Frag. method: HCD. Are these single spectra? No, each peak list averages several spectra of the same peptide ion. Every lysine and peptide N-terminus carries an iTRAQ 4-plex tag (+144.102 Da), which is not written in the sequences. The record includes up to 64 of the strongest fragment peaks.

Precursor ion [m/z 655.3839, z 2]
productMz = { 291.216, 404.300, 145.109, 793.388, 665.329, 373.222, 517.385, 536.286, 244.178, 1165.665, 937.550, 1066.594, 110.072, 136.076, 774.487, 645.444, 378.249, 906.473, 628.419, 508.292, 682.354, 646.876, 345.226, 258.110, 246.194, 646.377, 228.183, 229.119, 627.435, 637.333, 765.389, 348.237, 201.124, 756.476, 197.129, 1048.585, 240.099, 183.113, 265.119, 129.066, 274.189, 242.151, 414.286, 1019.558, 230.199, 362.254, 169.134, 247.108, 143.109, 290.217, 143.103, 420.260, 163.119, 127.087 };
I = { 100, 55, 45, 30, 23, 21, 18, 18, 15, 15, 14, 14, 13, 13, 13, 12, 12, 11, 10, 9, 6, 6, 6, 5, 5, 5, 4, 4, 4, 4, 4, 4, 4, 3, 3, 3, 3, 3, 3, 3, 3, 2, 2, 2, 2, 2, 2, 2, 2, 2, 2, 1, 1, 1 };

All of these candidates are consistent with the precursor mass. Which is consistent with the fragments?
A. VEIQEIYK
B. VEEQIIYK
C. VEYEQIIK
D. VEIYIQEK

It's C: VEYEQIIK. Matched b and y ions: 6 for A, 6 for B, 14 for C and 7 for D.

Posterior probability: 99%
Fragment assignments:
291.216 y1
404.300 y2
145.109 cleaved tag
793.388 b5
665.329 b4
373.222 b2
517.385 y3
536.286 b3
244.178 b1
937.550 y6
1066.594 y7
136.076 immonium Y
774.487 y5
645.444 y4
906.473 b6
628.419 y4-NH3
508.292 a3
646.876 parent-NH3++
345.226 a2
258.110 EQ internal
646.377 parent-H2O++
627.435 y4-H2O
637.333 a4
765.389 a5
756.476 y5-H2O
1048.585 y7-H2O
240.099 EQ-H2O internal
274.189 y1-NH3
242.151 QI internal
1019.558 b7